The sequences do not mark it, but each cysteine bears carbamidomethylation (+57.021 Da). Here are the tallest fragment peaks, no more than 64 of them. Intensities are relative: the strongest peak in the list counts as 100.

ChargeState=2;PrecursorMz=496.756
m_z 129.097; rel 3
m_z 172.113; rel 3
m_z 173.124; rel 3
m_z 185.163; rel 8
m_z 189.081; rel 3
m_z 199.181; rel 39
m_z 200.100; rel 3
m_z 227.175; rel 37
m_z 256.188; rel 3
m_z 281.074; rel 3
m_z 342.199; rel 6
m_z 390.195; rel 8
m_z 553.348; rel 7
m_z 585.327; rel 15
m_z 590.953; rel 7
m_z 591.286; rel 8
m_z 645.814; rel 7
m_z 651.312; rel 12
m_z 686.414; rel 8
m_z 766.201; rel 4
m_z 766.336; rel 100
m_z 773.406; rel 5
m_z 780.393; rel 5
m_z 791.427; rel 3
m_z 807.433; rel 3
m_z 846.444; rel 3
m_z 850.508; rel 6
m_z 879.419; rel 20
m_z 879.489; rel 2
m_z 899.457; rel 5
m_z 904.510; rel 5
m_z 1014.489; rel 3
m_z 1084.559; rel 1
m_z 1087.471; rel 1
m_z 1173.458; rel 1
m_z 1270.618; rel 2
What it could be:
#1 LLDFNNEK (confidence 95%)
Chemical formula: C44H69N11O15; Calculated mass: 991.4975 Da; Share of listed intensity explained: 62%; Cleavages seen: 4 of 7; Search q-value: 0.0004; Order not shown by the fragments: F4-N5, N6-K8
Ions assigned: 199.181: a2, 227.175: b2, 342.199: b3, 390.195: y3, 651.312: y5, 766.336: y6, 879.419: y7

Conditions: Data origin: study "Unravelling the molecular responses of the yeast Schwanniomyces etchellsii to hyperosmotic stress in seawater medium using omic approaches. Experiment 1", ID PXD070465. Experimental condition: organism: Schwanniomyces etchellsii; strain: CECT 11406; material: yeast cells. The enzyme used for digestion was trypsin. The data come from TripleTOF 6600+.